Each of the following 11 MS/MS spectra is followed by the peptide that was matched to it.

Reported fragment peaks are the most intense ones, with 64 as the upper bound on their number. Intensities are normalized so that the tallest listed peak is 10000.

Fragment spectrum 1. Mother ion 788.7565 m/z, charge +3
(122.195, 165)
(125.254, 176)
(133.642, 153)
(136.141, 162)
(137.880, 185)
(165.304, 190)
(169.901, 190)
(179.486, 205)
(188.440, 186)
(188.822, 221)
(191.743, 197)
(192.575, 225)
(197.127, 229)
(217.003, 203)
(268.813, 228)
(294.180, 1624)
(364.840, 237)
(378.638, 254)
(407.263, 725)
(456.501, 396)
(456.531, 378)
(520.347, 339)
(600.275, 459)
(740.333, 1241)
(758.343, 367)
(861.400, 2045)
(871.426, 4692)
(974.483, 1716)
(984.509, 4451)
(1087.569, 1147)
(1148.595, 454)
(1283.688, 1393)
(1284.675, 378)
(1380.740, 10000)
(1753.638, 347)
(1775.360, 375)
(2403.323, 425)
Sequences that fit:
1) DAHYLTGLLPPVILSQDVQER: 0.90
Modified residues: none; Calculated mass: 2363.2485 Da; Observed mass: 2363.248 Da
Ion assignments: y7+ (861.40), y8+ (974.48), y9+ (1087.57), y11+ (1283.69), y12+ (1380.74), b5+ (600.28), b7+ (758.34), b8+ (871.43), b9+ (984.51), b7-H2O+ (740.33), PV internal (197.13), PPV internal (294.18), LPPV internal (407.26), PPVIL internal (520.35)

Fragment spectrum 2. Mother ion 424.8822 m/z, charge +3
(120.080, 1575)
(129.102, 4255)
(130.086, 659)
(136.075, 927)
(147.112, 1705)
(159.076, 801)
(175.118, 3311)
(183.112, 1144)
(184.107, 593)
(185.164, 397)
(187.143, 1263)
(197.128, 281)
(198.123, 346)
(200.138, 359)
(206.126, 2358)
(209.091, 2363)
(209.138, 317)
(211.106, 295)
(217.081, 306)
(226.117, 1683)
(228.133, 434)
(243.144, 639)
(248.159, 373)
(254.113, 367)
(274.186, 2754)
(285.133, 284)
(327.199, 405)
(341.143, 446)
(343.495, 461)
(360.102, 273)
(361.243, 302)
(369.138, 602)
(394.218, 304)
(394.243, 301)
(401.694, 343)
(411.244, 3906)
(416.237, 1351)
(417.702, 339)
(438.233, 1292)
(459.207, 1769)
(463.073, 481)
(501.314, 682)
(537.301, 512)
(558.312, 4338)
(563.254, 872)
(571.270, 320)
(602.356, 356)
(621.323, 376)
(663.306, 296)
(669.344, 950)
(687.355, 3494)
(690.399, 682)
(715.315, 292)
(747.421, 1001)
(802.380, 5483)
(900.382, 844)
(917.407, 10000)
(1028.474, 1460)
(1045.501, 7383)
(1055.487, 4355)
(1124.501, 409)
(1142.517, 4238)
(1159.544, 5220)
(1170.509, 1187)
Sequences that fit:
1) INKDDEFHVR: 0.99
Modified residues: none; Calculated mass: 1271.6258 Da; Observed mass: 1271.625 Da
Ion assignments: y1+ (175.12), y2+ (274.19), y3+ (411.24), y3++ (206.13), y4+ (558.31), y5+ (687.36), y6+ (802.38), y6++ (401.69), y7+ (917.41), y7++ (459.21), y8+ (1045.50), y9+ (1159.54), b2+ (228.13), b6+ (715.32), y3-NH3+ (394.22), y5-H2O+ (669.34), y7-NH3+ (900.38), y8-NH3+ (1028.47), y9-NH3+ (1142.52), y9-H2O++ (571.27), b2-NH3+ (211.11), b5-NH3++ (285.13), a2+ (200.14), NK internal (243.14), DDE internal (360.10), F immonium (120.08)

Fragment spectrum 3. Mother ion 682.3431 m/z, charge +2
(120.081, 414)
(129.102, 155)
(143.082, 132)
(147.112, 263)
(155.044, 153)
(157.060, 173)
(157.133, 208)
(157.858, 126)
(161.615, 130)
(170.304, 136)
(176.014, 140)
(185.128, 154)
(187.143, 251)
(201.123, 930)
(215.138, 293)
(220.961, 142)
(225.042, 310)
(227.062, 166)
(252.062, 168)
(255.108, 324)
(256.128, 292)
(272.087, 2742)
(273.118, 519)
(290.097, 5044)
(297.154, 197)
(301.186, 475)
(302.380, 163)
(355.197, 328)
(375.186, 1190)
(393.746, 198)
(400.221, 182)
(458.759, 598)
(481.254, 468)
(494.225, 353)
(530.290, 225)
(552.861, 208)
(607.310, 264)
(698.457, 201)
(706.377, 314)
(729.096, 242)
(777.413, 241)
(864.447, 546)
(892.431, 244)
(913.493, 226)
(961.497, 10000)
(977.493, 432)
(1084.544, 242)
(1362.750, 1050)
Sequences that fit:
1) SSDIPSAVLSEMK: 0.99
Modified residues: none; Calculated mass: 1362.6701 Da; Observed mass: 1362.672 Da
Ion assignments: y1+ (147.11), y4+ (494.23), y5+ (607.31), y6+ (706.38), y7+ (777.41), y8+ (864.45), y9+ (961.50), y9++ (481.25), b3+ (290.10), y1-H2O+ (129.10), b2-H2O+ (157.06), b3-H2O+ (272.09), LS internal (201.12), PSA internal (256.13), PSAV internal (355.20)

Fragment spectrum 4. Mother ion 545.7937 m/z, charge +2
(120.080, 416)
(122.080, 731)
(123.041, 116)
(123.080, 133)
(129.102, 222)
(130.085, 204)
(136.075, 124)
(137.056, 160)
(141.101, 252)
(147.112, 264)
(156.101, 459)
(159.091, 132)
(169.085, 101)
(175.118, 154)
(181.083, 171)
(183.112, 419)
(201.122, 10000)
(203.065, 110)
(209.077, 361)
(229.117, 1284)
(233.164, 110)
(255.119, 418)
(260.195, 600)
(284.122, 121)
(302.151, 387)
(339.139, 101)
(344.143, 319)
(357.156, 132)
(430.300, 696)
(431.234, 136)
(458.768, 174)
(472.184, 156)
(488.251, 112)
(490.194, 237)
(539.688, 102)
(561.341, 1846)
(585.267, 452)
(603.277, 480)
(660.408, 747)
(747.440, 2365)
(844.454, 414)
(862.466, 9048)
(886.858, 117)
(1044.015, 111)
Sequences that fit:
1) DIDSVMGLLK: 0.99
Modified residues: none; Calculated mass: 1089.5740 Da; Observed mass: 1089.573 Da
Ion assignments: y1+ (147.11), y2+ (260.20), y4+ (430.30), y5+ (561.34), y6+ (660.41), y7+ (747.44), y8+ (862.47), b2+ (229.12), b3+ (344.14), y1-H2O+ (129.10), y1-NH3+ (130.09), y8-H2O+ (844.45), a2+ (201.12), DS internal (203.07), MGL internal (302.15)

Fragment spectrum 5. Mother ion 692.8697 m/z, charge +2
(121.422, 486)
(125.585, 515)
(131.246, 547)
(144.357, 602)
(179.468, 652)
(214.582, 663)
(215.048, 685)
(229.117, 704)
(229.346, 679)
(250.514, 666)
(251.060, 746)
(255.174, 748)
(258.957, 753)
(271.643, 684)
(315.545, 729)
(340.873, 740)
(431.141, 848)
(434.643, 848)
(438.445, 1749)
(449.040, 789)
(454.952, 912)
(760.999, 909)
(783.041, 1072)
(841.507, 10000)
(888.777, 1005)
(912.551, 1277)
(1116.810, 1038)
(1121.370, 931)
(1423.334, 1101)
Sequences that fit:
1) LDEDAPLIETIR: 0.90
Modified residues: none; Calculated mass: 1383.7246 Da; Observed mass: 1383.725 Da
Ion assignments: y7+ (841.51), y8+ (912.55), b2+ (229.12), DEDA internal (431.14)

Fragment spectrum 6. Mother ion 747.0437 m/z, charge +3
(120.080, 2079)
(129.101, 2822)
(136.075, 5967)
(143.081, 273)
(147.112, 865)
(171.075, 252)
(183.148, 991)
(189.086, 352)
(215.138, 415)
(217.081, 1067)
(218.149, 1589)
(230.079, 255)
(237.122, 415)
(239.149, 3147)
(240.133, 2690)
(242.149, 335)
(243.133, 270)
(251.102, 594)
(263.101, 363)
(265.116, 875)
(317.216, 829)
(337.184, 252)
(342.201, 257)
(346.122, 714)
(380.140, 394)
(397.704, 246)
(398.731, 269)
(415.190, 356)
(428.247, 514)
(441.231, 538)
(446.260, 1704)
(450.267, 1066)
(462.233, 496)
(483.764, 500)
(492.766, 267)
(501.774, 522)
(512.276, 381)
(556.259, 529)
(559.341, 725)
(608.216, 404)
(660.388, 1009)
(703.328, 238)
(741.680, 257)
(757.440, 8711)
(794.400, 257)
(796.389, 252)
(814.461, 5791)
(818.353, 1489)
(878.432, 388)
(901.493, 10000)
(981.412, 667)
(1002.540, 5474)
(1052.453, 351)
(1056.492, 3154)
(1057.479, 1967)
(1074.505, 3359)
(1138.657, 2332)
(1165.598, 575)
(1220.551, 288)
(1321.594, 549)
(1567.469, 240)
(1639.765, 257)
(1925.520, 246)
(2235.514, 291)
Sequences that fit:
1) QKPISEEFDYTSGPTIEVAK: 0.99
Modified residues: none; Calculated mass: 2238.1056 Da; Observed mass: 2238.109 Da
Ion assignments: y1+ (147.11), y2+ (218.15), y3+ (317.22), y4+ (446.26), y5+ (559.34), y6+ (660.39), y7+ (757.44), y8+ (814.46), y9+ (901.49), y10+ (1002.54), y10++ (501.77), y11+ (1165.60), b9+ (1074.51), y1-H2O+ (129.10), y4-H2O+ (428.25), y8-H2O++ (398.73), y10-H2O++ (492.77), b2-H2O+ (239.15), b2-NH3+ (240.13), b2-H2O++ (120.08), b3-NH3+ (337.18), b4-NH3+ (450.27), b7-H2O+ (794.40), b7-H2O++ (397.70), b9-H2O+ (1056.49), b9-NH3+ (1057.48), b11-NH3+ (1321.59), TS-H2O internal (171.08), TS internal (189.09), TI internal (215.14), SE internal (217.08), YT-CO internal (237.12), IE internal (243.13), FD internal (263.10), YT internal (265.12), IEV internal (342.20), SEE internal (346.12), DYT internal (380.14), PTIE internal (441.23), PISEE internal (556.26), PISEEF internal (703.33), Y immonium (136.08)

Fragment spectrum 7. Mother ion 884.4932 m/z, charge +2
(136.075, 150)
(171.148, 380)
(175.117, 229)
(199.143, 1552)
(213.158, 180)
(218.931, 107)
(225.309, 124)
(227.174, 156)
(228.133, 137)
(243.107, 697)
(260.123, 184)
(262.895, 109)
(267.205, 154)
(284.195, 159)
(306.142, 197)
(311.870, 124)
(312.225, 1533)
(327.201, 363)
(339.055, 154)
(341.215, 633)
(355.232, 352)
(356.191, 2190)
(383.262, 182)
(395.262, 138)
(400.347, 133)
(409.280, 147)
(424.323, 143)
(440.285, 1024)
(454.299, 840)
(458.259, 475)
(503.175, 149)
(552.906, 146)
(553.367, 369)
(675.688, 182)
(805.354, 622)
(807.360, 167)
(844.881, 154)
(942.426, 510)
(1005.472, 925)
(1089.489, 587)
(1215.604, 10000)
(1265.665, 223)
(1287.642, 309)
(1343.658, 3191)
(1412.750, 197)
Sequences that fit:
1) VVLLGAPISINSENWR: 0.90
Modified residues: none; Calculated mass: 1766.9679 Da; Observed mass: 1766.972 Da
Ion assignments: y1+ (175.12), y6+ (805.35), y8+ (1005.47), y10+ (1215.60), y12+ (1343.66), b2+ (199.14), b3+ (312.23), b6+ (553.37), a2+ (171.15), VL internal (213.16), LL internal (227.17), IN internal (228.13), LLG internal (284.20), LLGA internal (355.23), VLLG internal (383.26)

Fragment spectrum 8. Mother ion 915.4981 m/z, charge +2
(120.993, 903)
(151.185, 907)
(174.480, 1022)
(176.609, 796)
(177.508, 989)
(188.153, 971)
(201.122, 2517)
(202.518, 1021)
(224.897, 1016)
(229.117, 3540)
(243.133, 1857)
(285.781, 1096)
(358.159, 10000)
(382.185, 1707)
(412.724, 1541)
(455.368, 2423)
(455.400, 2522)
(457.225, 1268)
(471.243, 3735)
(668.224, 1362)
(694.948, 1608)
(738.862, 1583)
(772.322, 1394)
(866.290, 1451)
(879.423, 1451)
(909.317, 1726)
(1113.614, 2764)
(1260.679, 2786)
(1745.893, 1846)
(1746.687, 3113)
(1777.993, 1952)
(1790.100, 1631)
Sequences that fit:
1) DIELVFVNPLSEVVEK: 0.90
Modified residues: none; Calculated mass: 1828.9822 Da; Observed mass: 1828.982 Da
Ion assignments: y10+ (1113.61), y11+ (1260.68), b2+ (229.12), b3+ (358.16), b4+ (471.24), a2+ (201.12), EVVE internal (457.23)

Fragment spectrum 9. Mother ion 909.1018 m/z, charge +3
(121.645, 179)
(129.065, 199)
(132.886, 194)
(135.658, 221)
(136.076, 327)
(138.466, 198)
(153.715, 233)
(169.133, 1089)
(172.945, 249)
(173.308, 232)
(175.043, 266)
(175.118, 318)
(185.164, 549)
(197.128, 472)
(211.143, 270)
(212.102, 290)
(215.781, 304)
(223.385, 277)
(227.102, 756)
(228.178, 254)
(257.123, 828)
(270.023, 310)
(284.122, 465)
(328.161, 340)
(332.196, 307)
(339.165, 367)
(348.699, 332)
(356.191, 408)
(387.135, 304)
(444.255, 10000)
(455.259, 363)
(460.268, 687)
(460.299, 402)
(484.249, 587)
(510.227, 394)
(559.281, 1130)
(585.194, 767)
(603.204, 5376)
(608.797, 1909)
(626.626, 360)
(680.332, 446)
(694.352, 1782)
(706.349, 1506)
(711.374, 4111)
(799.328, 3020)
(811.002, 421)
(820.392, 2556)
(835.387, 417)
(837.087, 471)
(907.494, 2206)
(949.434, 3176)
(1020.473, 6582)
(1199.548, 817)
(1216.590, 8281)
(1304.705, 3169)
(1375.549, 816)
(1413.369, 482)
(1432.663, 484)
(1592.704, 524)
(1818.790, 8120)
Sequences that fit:
1) GAQQVNLPVPEGCTDPVAENFDPTAR: 0.90
Observed mass: 2724.284 Da
Ion assignments: y1+ (175.12), y4+ (444.26), y5+ (559.28), y6+ (706.35), y7+ (820.39), y8+ (949.43), y9+ (1020.47), y11+ (1216.59), y11++ (608.80), y13+ (1432.66), y15+ (1592.70), y17+ (1818.79), b2+ (129.07), b3+ (257.12), b5+ (484.25), b7+ (711.37), b9+ (907.49), b7-NH3+ (694.35), PV-CO internal (169.13), PV internal (197.13), LP internal (211.14), PE internal (227.10), PEG internal (284.12), AQQ internal (328.16), QQV internal (356.19), PEGC internal (387.14), QVNL internal (455.26), PEGCTD internal (603.20)

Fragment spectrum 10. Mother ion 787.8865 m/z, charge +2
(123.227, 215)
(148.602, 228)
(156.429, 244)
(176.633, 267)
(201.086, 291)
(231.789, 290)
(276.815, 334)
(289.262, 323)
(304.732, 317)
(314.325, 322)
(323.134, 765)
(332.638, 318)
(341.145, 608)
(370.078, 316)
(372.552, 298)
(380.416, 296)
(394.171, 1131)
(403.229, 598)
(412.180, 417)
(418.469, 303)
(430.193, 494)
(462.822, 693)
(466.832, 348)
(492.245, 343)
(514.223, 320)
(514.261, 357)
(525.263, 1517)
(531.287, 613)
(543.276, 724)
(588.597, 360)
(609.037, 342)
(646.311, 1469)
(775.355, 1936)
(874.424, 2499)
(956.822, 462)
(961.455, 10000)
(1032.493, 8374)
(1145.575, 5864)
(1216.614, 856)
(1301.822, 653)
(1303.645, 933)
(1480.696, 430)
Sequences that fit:
1) EAASALASVEDQQQK: 0.99
Modified residues: none; Calculated mass: 1573.7584 Da; Observed mass: 1573.758 Da
Ion assignments: y3+ (403.23), y4+ (531.29), y5+ (646.31), y6+ (775.36), y7+ (874.42), y8+ (961.46), y9+ (1032.49), y10+ (1145.58), y11+ (1216.61), y12+ (1303.65), b2+ (201.09), b5+ (430.19), b6+ (543.28), y4-NH3+ (514.26), b4-H2O+ (341.15), b5-H2O+ (412.18), b6-H2O+ (525.26)

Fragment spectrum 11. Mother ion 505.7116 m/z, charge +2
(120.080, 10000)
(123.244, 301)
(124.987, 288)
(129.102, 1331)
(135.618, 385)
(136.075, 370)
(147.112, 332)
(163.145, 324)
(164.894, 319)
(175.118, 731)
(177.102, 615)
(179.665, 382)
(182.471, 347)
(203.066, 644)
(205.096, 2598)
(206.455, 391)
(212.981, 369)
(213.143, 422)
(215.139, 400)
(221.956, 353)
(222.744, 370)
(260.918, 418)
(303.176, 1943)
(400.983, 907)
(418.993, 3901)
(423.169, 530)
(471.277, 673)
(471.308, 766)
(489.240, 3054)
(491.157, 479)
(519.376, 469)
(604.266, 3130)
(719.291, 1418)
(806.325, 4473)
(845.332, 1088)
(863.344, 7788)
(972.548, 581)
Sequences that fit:
1) FGSDDGEQR: 0.99
Modified residues: none; Calculated mass: 1009.4101 Da; Observed mass: 1009.409 Da
Ion assignments: y1+ (175.12), y2+ (303.18), y4+ (489.24), y5+ (604.27), y6+ (719.29), y7+ (806.33), y8+ (863.34), b2+ (205.10), y8-H2O+ (845.33), y8-H2O++ (423.17), a2+ (177.10), SD internal (203.07), F immonium (120.08)

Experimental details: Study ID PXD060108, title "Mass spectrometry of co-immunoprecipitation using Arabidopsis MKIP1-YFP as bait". Sample species: Arabidopsis thaliana. Digestion: trypsin. Measured on Q Exactive. These are deconvoluted peaks, so an ion of higher charge, the precursor included, can appear at its 1+ m/z.